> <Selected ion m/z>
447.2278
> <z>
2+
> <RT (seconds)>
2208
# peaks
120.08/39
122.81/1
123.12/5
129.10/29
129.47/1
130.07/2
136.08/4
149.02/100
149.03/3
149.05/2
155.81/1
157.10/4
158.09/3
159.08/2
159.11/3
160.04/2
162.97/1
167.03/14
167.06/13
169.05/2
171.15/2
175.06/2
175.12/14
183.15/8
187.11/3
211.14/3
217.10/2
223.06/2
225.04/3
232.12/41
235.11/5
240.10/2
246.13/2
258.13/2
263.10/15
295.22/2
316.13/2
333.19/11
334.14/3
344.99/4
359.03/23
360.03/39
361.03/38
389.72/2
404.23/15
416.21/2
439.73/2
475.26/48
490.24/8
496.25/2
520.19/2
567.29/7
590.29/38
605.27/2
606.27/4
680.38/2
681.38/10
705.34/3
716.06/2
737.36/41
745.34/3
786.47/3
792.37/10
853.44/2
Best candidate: GVFDAATGR
Confidence: 0.99
PTMs: none | Elemental formula: C38H60N12O13 | Precursor error: +0.9 ppm | Share of listed intensity explained: 37% | Bonds covered: 6 of 8 | Protein: oligopeptidase A (THSYN_11230, A0A2K8U7T9) | Order not fixed by the main ion series: G1-V2, T7-G8
Peak assignments:
475.26 y5
737.36 y7
120.08 immonium F
590.29 y6
129.10 a2
404.23 y4
175.12 y1
333.19 y3
157.10 b2
334.14 internal-FDA
158.09 y1-NH3

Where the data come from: Sampled organism(s): Candidatus Thiodictyon syntrophicum str. Cad16. The proteins underwent trypsin digestion. Peptides were fragmented with HCD and the spectra were recorded on Q Exactive.